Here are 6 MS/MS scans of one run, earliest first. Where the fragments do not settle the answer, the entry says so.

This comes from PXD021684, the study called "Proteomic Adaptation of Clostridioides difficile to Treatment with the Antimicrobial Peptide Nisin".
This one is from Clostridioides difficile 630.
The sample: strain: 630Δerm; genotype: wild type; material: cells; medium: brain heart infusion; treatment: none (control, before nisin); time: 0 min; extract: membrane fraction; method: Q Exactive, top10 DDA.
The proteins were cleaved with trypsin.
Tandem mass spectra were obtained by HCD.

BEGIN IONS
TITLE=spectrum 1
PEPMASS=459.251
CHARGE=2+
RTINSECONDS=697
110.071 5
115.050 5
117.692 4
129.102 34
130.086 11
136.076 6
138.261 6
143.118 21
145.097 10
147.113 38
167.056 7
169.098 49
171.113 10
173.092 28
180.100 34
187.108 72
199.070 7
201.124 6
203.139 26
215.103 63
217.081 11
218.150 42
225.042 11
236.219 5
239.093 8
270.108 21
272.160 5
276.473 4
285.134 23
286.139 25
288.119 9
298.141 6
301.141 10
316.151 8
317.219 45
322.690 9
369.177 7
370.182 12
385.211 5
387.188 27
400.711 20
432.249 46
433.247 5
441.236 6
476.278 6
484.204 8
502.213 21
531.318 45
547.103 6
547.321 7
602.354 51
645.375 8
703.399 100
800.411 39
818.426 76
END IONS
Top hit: VDTAVDVAK (prob. 0.99)
Modifications: none | Explained intensity: 75% | Backbone bonds with an ion: 8 of 8
Explained peaks: {"147.113": "y1", "218.150": "y2", "317.219": "y3", "432.249": "y4", "531.318": "y5", "602.354": "y6", "703.399": "y7", "818.426": "y8", "215.103": "b2", "316.151": "b3", "387.188": "b4", "129.102": "y1-H2O", "130.086": "y1-NH3", "201.124": "y2-NH3", "800.411": "y8-H2O", "400.711": "y8-H2O++", "298.141": "b3-H2O", "369.177": "b4-H2O", "187.108": "a2", "143.118": "internal AV-CO", "145.097": "internal TA-CO", "171.113": "internal AV", "173.092": "internal TA", "199.070": "internal DT-H2O", "217.081": "internal DT", "270.108": "internal DTA-H2O", "272.160": "internal TAV", "286.139": "internal AVD", "288.119": "internal DTA", "385.211": "internal AVDV"}

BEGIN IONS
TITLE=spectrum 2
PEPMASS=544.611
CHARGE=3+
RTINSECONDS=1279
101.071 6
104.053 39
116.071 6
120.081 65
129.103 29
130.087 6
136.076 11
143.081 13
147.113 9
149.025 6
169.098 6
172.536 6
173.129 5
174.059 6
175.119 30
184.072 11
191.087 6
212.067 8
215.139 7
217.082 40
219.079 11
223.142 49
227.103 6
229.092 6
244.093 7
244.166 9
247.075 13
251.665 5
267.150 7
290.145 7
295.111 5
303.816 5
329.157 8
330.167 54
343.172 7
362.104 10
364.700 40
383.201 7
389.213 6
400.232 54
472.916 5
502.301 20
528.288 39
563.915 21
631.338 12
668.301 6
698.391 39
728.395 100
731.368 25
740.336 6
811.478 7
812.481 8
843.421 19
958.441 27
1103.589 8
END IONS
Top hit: NNN(deam)GKYEIGIQPQR (prob. 0.85)
Modifications: deamidation on N3 | Explained intensity: 22% | Backbone bonds with an ion: 7 of 13
Explained peaks: {"175.119": "y1", "400.232": "y3", "528.288": "y4", "698.391": "y6", "811.478": "y7", "1103.589": "y9", "229.092": "b2", "383.201": "y3-NH3", "212.067": "b2-NH3", "101.071": "imm Q", "136.076": "imm Y"}

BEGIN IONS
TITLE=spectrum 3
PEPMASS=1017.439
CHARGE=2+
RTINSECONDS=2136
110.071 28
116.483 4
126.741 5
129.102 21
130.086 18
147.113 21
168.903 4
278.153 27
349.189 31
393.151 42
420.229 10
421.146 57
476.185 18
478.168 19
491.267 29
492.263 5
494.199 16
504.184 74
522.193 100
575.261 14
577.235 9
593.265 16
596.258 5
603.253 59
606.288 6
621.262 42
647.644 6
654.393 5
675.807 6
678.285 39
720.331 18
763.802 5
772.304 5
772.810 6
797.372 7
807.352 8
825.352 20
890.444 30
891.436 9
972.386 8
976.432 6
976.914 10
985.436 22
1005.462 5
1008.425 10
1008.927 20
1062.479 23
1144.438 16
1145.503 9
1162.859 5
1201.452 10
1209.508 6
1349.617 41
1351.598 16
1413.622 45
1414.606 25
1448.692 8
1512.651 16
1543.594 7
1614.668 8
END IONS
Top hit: EN(-nh3)GHTVGFM(ox)GDGINDAAAMK (prob. 0.70)
Explained peaks: {"147.113": "y1", "278.153": "y2", "349.189": "y3", "420.229": "y4", "491.267": "y5", "606.288": "y6", "720.331": "y7", "890.444": "y9", "1005.462": "y10", "1062.479": "y11", "1209.508": "y12", "1413.622": "y14", "421.146": "b4", "522.193": "b5", "621.262": "b6", "678.285": "b7", "825.352": "b8", "972.386": "b9", "1144.438": "b11", "1201.452": "b12", "1543.594": "b15", "772.304": "b15++", "1614.668": "b16", "129.102": "y1-H2O", "130.086": "y1-NH3", "596.258": "y12-H2O++", "1349.617": "y14-CH4SO", "504.184": "b5-H2O", "603.253": "b6-H2O", "807.352": "b8-H2O", "763.802": "b15-NH3++", "393.151": "a4", "494.199": "a5", "593.265": "a6", "985.436": "prec-CH4SO++", "1008.425": "prec-H2O++", "1008.927": "prec-NH3++", "110.071": "imm H", "772.810": "b15++ 13C"}

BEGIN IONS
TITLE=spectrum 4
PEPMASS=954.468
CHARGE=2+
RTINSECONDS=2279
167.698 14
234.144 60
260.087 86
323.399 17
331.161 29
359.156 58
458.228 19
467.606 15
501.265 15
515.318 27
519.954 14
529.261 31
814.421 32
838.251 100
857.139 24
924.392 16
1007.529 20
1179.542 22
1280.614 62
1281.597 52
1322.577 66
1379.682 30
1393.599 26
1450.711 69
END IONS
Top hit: SGDVVAVTGDGINDAPALSK and a sodium ion in place of a proton (+21.982 Da), position not fixed by the fragments (prob. 0.90)
Explained peaks: {"234.144": "y2", "515.318": "y5", "1007.529": "y10", "1179.542": "y12", "1280.614": "y13", "1379.682": "y14", "1450.711": "y15", "260.087": "b3", "359.156": "b4", "458.228": "b5", "529.261": "b6", "1322.577": "b14", "1393.599": "b15", "331.161": "a4", "501.265": "a6"}

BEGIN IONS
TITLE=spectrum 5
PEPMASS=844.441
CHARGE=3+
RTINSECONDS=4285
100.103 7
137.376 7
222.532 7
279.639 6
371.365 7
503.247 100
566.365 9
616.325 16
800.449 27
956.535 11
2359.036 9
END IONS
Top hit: LSDIEDAAFASGVLGQGVAIIPSDGK at M+1 (prob. 0.60)
Explained peaks: {"503.247": "y5", "616.325": "y6", "800.449": "y8", "956.535": "y10"}

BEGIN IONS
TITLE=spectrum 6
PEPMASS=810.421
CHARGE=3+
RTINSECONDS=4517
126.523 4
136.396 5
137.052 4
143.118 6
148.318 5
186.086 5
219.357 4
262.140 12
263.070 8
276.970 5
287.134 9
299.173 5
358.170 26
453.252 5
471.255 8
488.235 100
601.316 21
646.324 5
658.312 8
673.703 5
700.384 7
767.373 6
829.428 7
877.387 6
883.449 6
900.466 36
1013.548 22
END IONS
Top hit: TANAIANQVGIDM(ox)VLAEVLPEDK at M+2 (prob. 0.99)
Modifications: oxidation on M13 | Explained intensity: 78% | Backbone bonds with an ion: 10 of 22
Explained peaks: {"262.140": "y2", "488.235": "y4", "601.316": "y5", "700.384": "y6", "829.428": "y7", "900.466": "y8", "1013.548": "y9", "287.134": "b3", "358.170": "b4", "471.255": "b5", "767.373": "b8-NH3", "186.086": "internal AN", "263.070": "internal DM(ox)"}